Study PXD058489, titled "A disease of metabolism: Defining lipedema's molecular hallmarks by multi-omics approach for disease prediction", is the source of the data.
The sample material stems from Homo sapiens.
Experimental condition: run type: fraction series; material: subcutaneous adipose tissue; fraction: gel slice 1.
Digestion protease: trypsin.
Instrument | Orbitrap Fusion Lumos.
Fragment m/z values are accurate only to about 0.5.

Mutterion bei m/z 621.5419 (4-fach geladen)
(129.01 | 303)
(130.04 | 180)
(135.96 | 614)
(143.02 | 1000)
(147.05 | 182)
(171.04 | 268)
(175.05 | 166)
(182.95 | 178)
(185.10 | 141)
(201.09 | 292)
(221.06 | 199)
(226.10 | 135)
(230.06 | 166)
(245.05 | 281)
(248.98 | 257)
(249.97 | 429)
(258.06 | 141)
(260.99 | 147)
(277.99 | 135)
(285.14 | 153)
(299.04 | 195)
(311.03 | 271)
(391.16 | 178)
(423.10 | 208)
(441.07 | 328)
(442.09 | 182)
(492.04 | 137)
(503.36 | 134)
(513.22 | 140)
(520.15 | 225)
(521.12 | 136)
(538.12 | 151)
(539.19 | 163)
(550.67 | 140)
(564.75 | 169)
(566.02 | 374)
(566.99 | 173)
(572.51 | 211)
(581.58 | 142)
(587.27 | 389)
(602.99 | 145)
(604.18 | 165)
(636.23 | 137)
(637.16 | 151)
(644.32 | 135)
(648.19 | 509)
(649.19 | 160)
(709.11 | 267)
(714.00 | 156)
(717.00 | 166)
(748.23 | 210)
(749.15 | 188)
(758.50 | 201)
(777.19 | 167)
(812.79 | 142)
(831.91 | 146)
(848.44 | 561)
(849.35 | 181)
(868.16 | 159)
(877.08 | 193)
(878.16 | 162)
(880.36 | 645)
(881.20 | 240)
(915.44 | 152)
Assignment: GLNYYLPM(+15.99)VEEDEHEPKFEK
Posterior probability: 0.99
Modified residues: oxidation on M8
Elemental formula: C112H163N25O37S
Calculated monoisotopic mass: 2482.1362 Da
Matched intensity: 37%
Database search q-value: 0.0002
From protein: Spectrin alpha chain, erythrocytic 1 (SPTA1, P02549)
Position in protein: 2302-2321
Residues whose order the peaks leave open: G1-L2, Y4-L6, E11-H14, P16-K17, F18-E19
Fragment assignments: 129.01 is y1-H2O, 135.96 is imm Y, 143.02 is a2, 147.05 is y1, 171.04 is b2, 258.06 is y2-H2O, 285.14 is b3, 423.10 is y3, 587.27 is y14^3, 644.32 is y10^2, 648.19 is y5, 649.19 is y5 isotope, 709.11 is y11^2, 758.50 is y12^2, 777.19 is y6, 831.91 is y13^2, 880.36 is y14^2